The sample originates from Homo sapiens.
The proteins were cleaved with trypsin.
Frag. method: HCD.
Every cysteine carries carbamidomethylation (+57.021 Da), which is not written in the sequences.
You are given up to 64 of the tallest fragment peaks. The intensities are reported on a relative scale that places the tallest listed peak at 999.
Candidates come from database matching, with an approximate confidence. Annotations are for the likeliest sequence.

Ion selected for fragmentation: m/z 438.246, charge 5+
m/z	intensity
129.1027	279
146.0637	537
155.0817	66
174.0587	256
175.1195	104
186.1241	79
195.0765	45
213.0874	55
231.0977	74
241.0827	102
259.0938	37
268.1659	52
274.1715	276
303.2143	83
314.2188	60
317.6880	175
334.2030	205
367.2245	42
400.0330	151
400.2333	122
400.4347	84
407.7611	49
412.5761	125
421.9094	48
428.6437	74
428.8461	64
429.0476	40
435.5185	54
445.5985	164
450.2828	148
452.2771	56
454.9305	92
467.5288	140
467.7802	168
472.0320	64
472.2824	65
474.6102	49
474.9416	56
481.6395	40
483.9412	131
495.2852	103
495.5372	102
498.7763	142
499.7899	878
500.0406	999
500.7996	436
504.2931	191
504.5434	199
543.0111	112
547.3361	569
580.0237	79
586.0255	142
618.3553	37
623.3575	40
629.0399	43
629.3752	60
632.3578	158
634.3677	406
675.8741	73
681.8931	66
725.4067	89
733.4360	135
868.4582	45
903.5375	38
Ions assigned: y1 at 175.1195, y2 at 303.2143, y3 at 450.2828, y4 at 547.3361, y4 2+ at 274.1715, y5 at 634.3677, y5 2+ at 317.6880, y6 at 733.4360, y6 2+ at 367.2245, y8 at 903.5375, y8 2+ at 452.2771, y9 2+ at 500.7996, y9 3+ at 334.2030, y15 3+ at 543.0111, y16 3+ at 586.0255, y17 3+ at 629.0399, b1 at 174.0587, a1 at 146.0637, int PGI at 268.1659, int GKK at 314.2188, y17 3+ iso1 at 629.3752
Sequence: [+42.0106]-MEEEGKKGKKPGIVSPFKR (confidence 0.99)
PTMs: acetylation on the N-terminus | Calculated monoisotopic mass: 2186.1882 Da | Explained intensity: 41% | Backbone bonds with an ion: 12 of 18 | Order taken from the database: G5-K10, G12-I13